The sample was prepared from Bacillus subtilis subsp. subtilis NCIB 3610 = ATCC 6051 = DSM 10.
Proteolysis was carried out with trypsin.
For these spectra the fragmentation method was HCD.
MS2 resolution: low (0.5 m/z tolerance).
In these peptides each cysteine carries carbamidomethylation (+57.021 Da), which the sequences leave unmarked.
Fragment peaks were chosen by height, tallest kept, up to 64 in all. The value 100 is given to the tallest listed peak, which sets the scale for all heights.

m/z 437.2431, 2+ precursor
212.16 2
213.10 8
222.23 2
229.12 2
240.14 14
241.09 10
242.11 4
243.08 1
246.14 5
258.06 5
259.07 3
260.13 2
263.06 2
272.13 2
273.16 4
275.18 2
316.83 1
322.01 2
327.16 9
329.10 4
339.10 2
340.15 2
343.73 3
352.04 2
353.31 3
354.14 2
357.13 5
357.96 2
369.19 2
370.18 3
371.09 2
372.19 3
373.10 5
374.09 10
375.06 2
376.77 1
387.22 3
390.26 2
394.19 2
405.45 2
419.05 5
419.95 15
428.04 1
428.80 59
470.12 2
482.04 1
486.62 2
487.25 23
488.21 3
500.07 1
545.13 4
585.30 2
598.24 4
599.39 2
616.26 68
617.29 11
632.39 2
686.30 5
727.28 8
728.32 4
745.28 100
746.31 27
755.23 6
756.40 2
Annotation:
246.14 → y2+ +AR
374.09 → y3+ +Q
487.25 → y4+ +L
616.26 → y5+ +E
745.28 → y6+ +E
373.10 → y6++
258.06 → b2+ +KE
387.22 → b3+ +E
229.12 → y2-NH3+
357.13 → y3-NH3+
598.24 → y5-H2O+
727.28 → y6-H2O+
240.14 → b2-H2O+
369.19 → b3-H2O+
370.18 → b3-NH3+
357.96 → y3-NH3+ isotope
375.06 → y3+ isotope
488.21 → y4+ isotope
617.29 → y5+ isotope
746.31 → y6+ isotope
Call: KEELQAR, probability 0.98
Molecular formula: C36H64N12O13
Error: +0.1 ppm
Bonds covered: 5 of 6
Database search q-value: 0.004
Protein: Septation ring formation regulator EzrA (ezrA, O34894)
Location: 410-416